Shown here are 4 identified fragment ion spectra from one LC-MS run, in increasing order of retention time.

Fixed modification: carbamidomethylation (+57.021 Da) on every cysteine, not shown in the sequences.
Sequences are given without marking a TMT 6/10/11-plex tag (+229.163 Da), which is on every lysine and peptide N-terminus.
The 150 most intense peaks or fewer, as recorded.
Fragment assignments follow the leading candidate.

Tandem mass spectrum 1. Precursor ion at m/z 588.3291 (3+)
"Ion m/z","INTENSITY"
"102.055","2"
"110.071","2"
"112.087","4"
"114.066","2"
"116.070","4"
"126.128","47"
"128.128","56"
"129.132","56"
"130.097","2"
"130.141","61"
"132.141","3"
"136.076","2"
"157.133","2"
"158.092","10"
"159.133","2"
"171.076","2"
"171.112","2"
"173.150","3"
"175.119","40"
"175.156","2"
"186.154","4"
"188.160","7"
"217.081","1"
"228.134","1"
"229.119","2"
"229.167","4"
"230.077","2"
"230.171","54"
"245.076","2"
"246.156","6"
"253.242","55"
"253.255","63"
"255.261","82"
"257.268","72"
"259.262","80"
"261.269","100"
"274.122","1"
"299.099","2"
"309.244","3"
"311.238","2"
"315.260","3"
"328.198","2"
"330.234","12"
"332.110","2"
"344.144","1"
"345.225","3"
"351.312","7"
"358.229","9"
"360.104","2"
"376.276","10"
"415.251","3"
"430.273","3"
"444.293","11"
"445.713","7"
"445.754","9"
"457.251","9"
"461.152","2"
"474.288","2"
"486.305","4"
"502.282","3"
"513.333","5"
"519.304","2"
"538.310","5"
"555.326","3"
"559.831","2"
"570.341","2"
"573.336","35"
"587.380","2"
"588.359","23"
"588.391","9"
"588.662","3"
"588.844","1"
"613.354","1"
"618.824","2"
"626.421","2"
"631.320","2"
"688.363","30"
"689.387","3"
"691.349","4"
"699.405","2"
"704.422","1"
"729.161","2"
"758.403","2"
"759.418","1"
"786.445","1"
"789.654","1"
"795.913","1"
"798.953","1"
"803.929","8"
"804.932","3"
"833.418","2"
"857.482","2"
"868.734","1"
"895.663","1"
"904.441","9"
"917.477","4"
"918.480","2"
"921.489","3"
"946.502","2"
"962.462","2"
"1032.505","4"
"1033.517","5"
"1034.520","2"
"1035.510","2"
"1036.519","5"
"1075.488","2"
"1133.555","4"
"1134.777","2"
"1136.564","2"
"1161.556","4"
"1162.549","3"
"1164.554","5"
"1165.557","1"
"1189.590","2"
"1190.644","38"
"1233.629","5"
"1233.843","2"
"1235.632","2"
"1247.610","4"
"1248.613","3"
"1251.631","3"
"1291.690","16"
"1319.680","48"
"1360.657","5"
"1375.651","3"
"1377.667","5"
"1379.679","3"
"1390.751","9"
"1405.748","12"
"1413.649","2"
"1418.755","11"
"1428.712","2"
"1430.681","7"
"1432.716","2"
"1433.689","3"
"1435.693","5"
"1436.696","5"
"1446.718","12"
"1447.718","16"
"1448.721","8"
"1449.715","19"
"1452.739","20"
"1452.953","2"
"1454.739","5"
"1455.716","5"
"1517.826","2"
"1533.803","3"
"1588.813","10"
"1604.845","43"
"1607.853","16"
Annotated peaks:
175.12	y1
246.16	y2
345.23	y3
444.29	y4
573.34	y5
688.36	y6
904.44	y8
1405.75	y11
358.23	b1
415.25	b2
502.28	b3
430.27	b4(2+)
538.31	b6(2+)
1190.64	b7
1319.68	b8
1418.76	b9
1517.83	b10
759.42	b10(2+)
158.09	y1-NH3
328.20	y3-NH3
555.33	y5-H2O
330.23	a1
474.29	a3
1291.69	a8
1390.75	a9
332.11	internal-TDD
344.14	internal-DEV
360.10	internal-DDE
461.15	internal-TDDE
102.06	imm. E
112.09	imm. R-NH3
230.17	tag ion
126.13	tag reporter
128.13	tag reporter
129.13	tag reporter
130.14	tag reporter
Best hit: QGSKTDDEVVAR
How sure: 0.99
Calculated monoisotopic mass: 1761.9627 Da
Precursor error: +1.6 ppm

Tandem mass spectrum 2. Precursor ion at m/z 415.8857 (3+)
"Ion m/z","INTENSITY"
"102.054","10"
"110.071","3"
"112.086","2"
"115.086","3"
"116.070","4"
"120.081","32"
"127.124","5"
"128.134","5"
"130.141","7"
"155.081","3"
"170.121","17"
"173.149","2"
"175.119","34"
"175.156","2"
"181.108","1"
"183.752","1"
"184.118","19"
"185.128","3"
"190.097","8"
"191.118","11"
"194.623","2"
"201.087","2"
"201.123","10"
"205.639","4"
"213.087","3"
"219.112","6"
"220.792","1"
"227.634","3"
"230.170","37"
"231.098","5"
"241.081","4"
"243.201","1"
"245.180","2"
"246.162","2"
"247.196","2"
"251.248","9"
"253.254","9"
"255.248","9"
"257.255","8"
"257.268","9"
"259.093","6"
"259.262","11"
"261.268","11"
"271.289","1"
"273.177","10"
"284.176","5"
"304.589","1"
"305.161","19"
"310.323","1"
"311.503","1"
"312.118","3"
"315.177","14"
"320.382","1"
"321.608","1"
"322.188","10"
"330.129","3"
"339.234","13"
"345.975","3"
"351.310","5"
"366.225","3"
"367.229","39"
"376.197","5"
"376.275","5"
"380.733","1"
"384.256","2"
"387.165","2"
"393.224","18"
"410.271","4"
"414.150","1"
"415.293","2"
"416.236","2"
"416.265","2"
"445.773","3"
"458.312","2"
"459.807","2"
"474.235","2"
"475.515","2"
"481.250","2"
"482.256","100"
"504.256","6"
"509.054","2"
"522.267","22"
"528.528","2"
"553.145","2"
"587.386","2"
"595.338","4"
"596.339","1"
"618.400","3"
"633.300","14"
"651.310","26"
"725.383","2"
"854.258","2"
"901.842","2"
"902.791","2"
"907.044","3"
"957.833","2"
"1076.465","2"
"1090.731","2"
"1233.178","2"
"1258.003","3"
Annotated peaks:
175.12	y1
322.19	y2
393.22	y3
522.27	y4
651.31	y5
367.23	b1
184.12	b1(2+)
482.26	b2
595.34	b3
305.16	y2-NH3
376.20	y3-NH3
504.26	y4-H2O
633.30	y5-H2O
339.23	a1
191.12	internal-AF-CO
201.09	internal-EA
219.11	internal-AF
231.10	internal-EE-CO
241.08	internal-EE-H2O
259.09	internal-EE
312.12	internal-EEA-H2O
330.13	internal-EEA
102.05	imm. E
110.07	imm. H
112.09	imm. R-NH3
120.08	imm. F
230.17	tag ion
127.12	tag reporter
128.13	tag reporter
130.14	tag reporter
596.34	b3 isotope
Best hit: HDIEEAFR
How sure: 0.99
Calculated monoisotopic mass: 1244.6352 Da
Precursor error: +0.0 ppm
Protein match: V-type proton ATPase subunit F (MGAL_10B055162, A0A8B6EJ15)
Taxon: Mytilus galloprovincialis

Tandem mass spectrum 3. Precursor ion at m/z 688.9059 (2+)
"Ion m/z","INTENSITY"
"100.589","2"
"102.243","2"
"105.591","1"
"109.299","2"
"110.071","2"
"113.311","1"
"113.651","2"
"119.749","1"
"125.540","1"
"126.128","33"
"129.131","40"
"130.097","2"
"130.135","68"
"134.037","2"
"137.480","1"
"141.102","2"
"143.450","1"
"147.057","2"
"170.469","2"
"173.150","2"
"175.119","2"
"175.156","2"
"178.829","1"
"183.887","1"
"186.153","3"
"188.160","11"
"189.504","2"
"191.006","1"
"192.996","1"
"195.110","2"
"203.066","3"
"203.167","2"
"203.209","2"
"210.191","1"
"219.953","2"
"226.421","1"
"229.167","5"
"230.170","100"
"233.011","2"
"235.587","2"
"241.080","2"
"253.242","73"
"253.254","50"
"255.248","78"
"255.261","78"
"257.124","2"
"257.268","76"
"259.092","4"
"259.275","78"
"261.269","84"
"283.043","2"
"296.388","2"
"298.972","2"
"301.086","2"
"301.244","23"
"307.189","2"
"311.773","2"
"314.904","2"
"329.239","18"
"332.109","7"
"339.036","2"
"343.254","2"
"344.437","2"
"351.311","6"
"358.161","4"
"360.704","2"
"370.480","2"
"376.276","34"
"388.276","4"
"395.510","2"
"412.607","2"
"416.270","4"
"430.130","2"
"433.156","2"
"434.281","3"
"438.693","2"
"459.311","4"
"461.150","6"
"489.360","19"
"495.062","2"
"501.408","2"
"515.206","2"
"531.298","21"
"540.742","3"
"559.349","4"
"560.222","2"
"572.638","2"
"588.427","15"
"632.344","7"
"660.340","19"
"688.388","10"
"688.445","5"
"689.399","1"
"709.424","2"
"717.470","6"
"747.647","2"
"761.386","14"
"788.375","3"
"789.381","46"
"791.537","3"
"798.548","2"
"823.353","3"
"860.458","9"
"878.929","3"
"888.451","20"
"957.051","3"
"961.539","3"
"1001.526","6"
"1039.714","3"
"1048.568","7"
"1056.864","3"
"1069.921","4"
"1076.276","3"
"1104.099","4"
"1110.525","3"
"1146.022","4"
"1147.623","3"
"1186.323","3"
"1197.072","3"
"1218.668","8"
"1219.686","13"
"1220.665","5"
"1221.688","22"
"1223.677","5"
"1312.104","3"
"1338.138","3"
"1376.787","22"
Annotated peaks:
376.28	y1
489.36	y2
588.43	y3
717.47	y4
961.54	y6
1048.57	y7
329.24	b1
416.27	b2
531.30	b3
660.34	b4
789.38	b5
888.45	b6
1001.53	b7
301.24	a1
388.28	a2
632.34	a4
761.39	a5
860.46	a6
332.11	internal-SDE
358.16	internal-EEV
461.15	internal-SDEE
230.17	tag ion
126.13	tag reporter
129.13	tag reporter
130.14	tag reporter
Best hit: VSDEEVIK
How sure: 0.99
Calculated monoisotopic mass: 1375.7964 Da
Precursor error: +0.6 ppm
Protein match: Uncharacterized protein (MGAL_10B028260, A0A8B6EA35)
Taxon: Mytilus galloprovincialis

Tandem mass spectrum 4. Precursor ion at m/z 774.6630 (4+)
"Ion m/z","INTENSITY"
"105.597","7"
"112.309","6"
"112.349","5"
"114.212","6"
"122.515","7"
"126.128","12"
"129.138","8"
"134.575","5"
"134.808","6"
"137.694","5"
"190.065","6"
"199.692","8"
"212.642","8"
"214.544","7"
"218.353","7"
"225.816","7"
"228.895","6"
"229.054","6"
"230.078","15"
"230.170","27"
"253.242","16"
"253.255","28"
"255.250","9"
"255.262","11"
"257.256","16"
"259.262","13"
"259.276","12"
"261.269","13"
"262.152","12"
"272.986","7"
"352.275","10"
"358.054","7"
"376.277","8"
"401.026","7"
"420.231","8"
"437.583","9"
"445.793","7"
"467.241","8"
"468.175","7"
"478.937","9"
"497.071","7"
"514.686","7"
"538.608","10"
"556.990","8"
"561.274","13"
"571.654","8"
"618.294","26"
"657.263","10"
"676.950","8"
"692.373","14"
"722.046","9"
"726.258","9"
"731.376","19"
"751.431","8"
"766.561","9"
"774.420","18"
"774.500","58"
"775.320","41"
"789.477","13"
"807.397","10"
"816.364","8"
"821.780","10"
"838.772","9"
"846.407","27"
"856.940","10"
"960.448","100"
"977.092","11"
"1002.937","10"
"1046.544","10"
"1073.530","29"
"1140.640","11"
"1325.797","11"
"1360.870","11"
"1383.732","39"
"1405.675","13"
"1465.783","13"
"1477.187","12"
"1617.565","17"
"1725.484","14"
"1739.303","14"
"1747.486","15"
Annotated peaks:
376.28	y1
789.48	y4
1383.73	y10
692.37	y10(2+)
561.27	b3
618.29	b4
731.38	b5
846.41	b6
960.45	b7
1073.53	b8
1465.78	y11-NH3
230.17	tag ion
126.13	tag reporter
129.14	tag reporter
Best hit: ESDGIDNIIVVDNVPEVGPDRQEK
How sure: 0.90
Calculated monoisotopic mass: 3094.6188 Da
Precursor error: +1.3 ppm
Protein match: Eukaryotic translation initiation factor 3 subunit B (MGAL_10B008945, A0A8B6GEQ8)
Taxon: Mytilus galloprovincialis

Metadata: Sample organism: Mytilus galloprovincialis. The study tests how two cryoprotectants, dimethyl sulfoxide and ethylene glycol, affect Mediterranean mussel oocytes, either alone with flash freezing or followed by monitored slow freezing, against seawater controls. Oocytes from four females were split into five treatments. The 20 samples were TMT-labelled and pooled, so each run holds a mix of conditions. Sample conditions: material: oocytes; multiplexed conditions: seawater control, DMSO 1.5 M, ethylene glycol 1.5 M, each cryoprotectant with flash freezing or monitored slow freezing; fraction: 2. Protease for the digest: trypsin. Data acquired on LTQ Orbitrap Elite.